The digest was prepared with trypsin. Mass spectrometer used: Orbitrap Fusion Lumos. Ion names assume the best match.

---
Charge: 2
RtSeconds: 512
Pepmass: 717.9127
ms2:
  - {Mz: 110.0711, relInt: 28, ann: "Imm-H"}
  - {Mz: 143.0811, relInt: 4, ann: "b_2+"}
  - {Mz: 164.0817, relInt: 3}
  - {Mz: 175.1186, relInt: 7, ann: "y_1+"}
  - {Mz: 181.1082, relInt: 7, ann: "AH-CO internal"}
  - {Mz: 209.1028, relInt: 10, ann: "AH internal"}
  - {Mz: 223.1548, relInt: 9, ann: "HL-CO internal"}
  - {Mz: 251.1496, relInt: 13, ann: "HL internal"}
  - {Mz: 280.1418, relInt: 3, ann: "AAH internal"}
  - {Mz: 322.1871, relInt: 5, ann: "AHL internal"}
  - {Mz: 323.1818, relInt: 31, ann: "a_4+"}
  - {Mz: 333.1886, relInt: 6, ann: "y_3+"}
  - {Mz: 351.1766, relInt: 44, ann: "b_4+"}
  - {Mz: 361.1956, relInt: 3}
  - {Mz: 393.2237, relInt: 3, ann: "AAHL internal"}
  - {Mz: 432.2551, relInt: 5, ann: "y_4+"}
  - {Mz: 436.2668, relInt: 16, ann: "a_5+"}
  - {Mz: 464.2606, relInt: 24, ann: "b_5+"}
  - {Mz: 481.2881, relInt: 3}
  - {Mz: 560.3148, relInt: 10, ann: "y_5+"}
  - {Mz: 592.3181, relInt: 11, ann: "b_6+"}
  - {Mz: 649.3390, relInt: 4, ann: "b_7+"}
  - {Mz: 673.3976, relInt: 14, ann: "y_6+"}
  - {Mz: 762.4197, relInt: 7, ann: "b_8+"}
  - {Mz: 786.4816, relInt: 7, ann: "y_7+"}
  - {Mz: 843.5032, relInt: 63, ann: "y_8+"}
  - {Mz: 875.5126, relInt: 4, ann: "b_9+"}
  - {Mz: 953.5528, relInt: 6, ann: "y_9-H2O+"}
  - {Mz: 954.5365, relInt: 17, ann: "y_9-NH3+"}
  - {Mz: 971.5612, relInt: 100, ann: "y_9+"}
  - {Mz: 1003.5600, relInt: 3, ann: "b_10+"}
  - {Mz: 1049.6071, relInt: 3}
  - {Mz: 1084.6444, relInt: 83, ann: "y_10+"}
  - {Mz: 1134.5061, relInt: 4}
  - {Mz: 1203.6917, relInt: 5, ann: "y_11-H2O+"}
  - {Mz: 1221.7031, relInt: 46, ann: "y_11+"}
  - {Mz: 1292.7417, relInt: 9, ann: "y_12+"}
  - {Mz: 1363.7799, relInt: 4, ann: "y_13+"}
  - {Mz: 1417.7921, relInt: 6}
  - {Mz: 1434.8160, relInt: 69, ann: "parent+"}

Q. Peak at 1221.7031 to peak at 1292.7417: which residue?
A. The separation is 71.0386, consistent with alanine (A) at residue mass 71.0371.

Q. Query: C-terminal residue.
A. Residue: arginine (R).

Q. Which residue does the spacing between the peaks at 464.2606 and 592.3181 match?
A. The residue mass of glutamine (Q) is 128.0586, which matches the gap of 128.0575.

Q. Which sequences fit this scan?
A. AAAHLQGLIQVASR (almost certain)